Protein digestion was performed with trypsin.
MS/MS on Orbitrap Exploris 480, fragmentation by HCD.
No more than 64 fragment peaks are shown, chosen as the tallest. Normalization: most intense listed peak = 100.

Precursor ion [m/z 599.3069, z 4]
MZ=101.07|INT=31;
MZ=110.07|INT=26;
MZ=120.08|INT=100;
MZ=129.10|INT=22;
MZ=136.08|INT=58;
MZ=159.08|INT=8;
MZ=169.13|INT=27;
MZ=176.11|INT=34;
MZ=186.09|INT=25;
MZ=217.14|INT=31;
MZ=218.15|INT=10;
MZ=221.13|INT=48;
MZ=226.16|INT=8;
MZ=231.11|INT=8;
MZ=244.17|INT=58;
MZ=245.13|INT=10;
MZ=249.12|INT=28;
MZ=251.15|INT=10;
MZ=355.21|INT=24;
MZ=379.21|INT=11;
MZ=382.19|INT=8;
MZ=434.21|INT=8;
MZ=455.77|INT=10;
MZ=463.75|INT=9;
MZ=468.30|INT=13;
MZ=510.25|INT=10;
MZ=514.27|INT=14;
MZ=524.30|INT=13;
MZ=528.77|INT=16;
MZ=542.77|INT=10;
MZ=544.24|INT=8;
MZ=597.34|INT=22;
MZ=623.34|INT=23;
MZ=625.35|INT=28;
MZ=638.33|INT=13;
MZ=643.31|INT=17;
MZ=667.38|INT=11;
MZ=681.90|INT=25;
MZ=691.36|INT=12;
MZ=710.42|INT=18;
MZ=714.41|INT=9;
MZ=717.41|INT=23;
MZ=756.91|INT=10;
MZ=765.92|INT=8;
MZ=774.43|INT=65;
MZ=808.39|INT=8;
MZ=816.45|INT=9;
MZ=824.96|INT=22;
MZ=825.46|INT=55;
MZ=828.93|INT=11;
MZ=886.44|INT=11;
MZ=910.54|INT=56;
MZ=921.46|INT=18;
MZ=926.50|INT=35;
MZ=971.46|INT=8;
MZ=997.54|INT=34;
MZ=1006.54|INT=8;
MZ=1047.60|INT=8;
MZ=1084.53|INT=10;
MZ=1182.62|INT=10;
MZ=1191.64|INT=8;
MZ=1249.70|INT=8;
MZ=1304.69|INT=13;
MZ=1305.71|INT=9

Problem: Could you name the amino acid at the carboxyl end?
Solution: Lysine, i.e. K.

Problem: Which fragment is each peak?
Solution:
m/z 218.15: y2
m/z 355.21: y3
m/z 468.30: y4
m/z 597.34: y5
m/z 710.42: y6
m/z 825.46: y7
m/z 926.50: y8
m/z 463.75: y8 2+
m/z 997.54: y9
m/z 1182.62: y11
m/z 886.44: y17 2+
m/z 245.13: b2
m/z 623.34: b5
m/z 921.46: b9
m/z 1084.53: b10
m/z 542.77: b10 2+
m/z 129.10: y1-H2O
m/z 217.14: a2
m/z 379.21: int. IHQ
m/z 382.19: int. MIH
m/z 510.25: int. MIHQ
m/z 101.07: imm(Q)
m/z 110.07: imm(H)
m/z 136.08: imm(Y)

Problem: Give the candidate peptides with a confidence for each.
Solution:
1. IMIHQPSGGYQGQATDIEIHAK 99%
Another precursor seems to contribute: FTNALTTHPVTGQALPK (3+, m/z 599.33): y2 244.17, b2 249.12, b4 434.21, y7 714.41, y9 910.54, y10 1047.60, y12 1249.70